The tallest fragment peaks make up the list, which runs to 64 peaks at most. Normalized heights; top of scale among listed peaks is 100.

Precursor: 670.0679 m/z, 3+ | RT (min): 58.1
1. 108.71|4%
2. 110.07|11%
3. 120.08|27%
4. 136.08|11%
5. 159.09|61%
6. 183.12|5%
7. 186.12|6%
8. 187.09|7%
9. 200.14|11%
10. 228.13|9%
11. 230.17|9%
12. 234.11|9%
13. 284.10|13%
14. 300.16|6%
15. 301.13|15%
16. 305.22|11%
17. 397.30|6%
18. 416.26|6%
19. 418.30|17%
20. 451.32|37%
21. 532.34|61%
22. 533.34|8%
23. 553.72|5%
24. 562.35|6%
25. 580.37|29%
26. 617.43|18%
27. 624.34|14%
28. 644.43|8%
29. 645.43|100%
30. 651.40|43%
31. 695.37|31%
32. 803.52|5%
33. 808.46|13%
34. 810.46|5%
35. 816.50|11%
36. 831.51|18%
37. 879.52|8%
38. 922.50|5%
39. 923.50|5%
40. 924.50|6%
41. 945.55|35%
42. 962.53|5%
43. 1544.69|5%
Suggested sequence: [+304.2071]-LNIWNIADIAEK[+304.2071]
How sure: 0.99
Modified residues: a TMTpro tag on the N-terminus and a TMTpro tag on K12; Calculated mass: 2007.1650 Da; Precursor mass error: +8.4 ppm; Bond coverage: 9 of 11; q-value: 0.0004; Protein: WD repeat-containing protein 7 (Wdr7, Q920I9); Location: 353-364; Order not shown by the fragments: I6-A7, D8-I9
Identified fragments: imm. W = 159.09; internal NI-CO = 200.14; internal NI = 228.13; internal WN = 301.13; intact tag = 305.22; b1 = 418.30; y1 = 451.32; b2 = 532.34; y2-H2O = 562.35; y2 = 580.37; a3 = 617.43; b3 = 645.43; y3 = 651.40; b4 = 831.51; y5 = 879.52; b5 = 945.55

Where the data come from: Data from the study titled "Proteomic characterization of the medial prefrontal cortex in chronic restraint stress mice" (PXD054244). The sample analysed here came from Mus musculus. Chronic restraint stress was used to model depression in mice, and proteins of the medial prefrontal cortex were compared between stressed and control mice by TMT-labelled quantitative proteomics. Differential proteins were analysed for functional enrichment, pointing to synaptic function, autophagy and Wnt2b/beta-catenin signalling. Medial prefrontal cortex lysed in SDS buffer with protease inhibitors, reduced with DTT, alkylated with iodoacetamide, acetone precipitated, digested, TMT labelled; LC-MS/MS on Orbitrap Fusion Lumos. The sample: material: medial prefrontal cortex. The digestion used trypsin. Instrument = Orbitrap Fusion Lumos.